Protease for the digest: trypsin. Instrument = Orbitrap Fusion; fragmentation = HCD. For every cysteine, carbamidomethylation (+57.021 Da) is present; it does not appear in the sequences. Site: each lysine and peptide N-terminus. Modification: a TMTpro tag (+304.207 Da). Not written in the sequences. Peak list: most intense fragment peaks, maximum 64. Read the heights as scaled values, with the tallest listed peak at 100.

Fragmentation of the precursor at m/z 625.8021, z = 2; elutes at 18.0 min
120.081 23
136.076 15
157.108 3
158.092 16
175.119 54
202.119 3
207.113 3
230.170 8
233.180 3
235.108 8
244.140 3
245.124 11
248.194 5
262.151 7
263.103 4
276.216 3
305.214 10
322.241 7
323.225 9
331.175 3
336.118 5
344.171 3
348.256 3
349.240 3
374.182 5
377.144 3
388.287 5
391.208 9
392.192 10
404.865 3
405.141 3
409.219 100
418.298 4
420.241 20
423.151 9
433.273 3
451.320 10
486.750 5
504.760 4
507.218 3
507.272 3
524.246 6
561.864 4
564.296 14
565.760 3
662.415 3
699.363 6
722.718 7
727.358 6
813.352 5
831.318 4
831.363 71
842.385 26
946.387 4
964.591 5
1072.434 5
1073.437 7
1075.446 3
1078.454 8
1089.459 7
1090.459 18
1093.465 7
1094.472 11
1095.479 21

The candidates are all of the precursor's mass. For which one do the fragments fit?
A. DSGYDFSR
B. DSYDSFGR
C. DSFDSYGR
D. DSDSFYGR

The answer is A.

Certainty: confident
Peaks accounted for: 409.219 y3, 831.363 y7, 175.119 y1, 842.385 b5, 120.081 F immonium, 420.241 b1, 158.092 y1-NH3, 136.076 Y immonium, 564.296 b3, 245.124 y2-NH3, 392.192 y3-NH3, 305.214 cleaved tag, 391.208 y3-H2O, 423.151 int(SGYD), 235.108 int(FS), 262.151 y2, 524.246 y4, 727.358 b4, 699.363 a4, 813.352 y7-H2O, 336.118 int(GYD), 263.103 int(DF), 157.108 y1-H2O, 507.218 y4-NH3, 207.113 int(FS-CO), 507.272 b2, 244.140 y2-H2O